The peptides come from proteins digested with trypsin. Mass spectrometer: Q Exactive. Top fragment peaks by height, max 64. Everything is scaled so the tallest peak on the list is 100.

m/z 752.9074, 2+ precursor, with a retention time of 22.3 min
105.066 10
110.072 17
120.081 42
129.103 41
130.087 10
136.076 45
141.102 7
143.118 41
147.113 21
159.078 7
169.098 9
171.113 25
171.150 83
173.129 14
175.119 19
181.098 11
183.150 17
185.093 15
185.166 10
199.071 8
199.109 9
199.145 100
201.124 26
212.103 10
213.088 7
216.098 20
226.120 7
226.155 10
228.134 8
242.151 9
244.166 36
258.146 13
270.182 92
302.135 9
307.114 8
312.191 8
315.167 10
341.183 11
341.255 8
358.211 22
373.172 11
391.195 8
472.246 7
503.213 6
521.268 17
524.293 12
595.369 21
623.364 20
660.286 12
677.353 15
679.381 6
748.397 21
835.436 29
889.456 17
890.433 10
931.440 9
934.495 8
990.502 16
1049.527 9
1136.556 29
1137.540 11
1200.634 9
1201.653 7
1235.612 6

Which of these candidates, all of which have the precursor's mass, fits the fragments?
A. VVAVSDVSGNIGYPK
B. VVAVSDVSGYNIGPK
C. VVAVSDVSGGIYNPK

C, namely VVAVSDVSGGIYNPK.

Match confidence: 99%
Marked peaks:
m/z 129.103: y1-H2O+
m/z 130.087: y1-NH3+
m/z 136.076: immonium Y
m/z 143.118: internal-VA-CO
m/z 147.113: y1+
m/z 171.113: internal-VA
m/z 171.150: a2+
m/z 199.145: b2+
m/z 212.103: internal-NP
m/z 226.155: y2-H2O+
m/z 228.134: internal-GGI
m/z 244.166: y2+
m/z 258.146: internal-AVS
m/z 270.182: b3+
m/z 302.135: internal-VSD
m/z 315.167: internal-SGGI
m/z 341.183: y3-NH3+
m/z 358.211: y3+
m/z 373.172: internal-AVSD
m/z 391.195: internal-IYN
m/z 521.268: y4+
m/z 748.397: y7+
m/z 835.436: y8+
m/z 934.495: y9+
m/z 1049.527: y10+
m/z 1136.556: y11+
m/z 1235.612: y12+